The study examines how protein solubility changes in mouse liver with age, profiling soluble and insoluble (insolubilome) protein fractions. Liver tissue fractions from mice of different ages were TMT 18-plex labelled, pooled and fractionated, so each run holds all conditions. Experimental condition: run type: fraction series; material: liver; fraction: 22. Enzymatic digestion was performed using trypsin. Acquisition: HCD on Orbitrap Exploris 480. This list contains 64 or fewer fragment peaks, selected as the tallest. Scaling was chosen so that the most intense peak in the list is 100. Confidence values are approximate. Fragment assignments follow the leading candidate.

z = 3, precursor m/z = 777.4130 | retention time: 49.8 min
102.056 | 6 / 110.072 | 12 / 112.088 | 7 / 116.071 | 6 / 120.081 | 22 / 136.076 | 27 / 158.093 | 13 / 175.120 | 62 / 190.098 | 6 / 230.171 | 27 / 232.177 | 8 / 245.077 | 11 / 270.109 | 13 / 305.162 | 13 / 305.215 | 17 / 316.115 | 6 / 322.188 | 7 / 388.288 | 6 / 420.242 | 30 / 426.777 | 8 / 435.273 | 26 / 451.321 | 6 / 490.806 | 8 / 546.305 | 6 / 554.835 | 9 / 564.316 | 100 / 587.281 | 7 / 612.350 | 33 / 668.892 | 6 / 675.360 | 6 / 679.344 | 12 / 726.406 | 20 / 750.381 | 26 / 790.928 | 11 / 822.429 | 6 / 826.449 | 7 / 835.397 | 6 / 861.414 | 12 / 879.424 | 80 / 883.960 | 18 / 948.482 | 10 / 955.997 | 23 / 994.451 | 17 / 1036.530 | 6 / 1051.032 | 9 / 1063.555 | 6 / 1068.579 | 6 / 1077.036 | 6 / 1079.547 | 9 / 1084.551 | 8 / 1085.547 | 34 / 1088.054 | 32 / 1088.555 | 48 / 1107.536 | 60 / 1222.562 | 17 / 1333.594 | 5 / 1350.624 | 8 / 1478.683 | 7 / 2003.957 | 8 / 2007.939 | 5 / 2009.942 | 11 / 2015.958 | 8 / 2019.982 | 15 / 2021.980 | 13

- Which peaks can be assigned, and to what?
  102.056 (imm. E), 112.088 (imm. R-NH3), 120.081 (imm. F), 158.093 (y(1)-NH3), 175.120 (y(1)), 245.077 (DE internal), 305.162 (y(2)-NH3), 305.215 (whole tag), 316.115 (DEA internal), 322.188 (y(2)), 420.242 (b(1)), 426.777 (b(2)(2+)), 435.273 (y(3)), 490.806 (b(3)(2+)), 546.305 (y(4)-H2O), 554.835 (b(4)(2+)), 564.316 (y(4)), 612.350 (b(5)(2+)), 668.892 (b(6)(2+)), 679.344 (y(5)), 726.406 (b(7)(2+)), 750.381 (y(6)), 790.928 (b(8)(2+)), 826.449 (b(9)(2+)), 861.414 (y(7)-H2O), 879.424 (y(7)), 883.960 (b(10)(2+)), 948.482 (b(11)(2+)), 955.997 (y(13)(2+)), 994.451 (y(8)), 1107.536 (y(9)), 1222.562 (y(10)), 1333.594 (y(11)-NH3), 1350.624 (y(11)), 1478.683 (y(12))

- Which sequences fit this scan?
  (tmtpro)-DK(tmtpro)QQDLDEADELFR (99%)

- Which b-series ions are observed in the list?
  b1, b2, b3, b4, b5, b6, b7, b8, b9, b10 and b11.

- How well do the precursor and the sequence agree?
  The m/z calculates to 777.4088, so the error is +5.3 ppm.

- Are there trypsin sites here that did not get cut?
  1 left uncut: after K2.

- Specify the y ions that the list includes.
  y1, y2, y3, y4, y5, y6, y7, y8, y9, y10, y11, y12 and y13.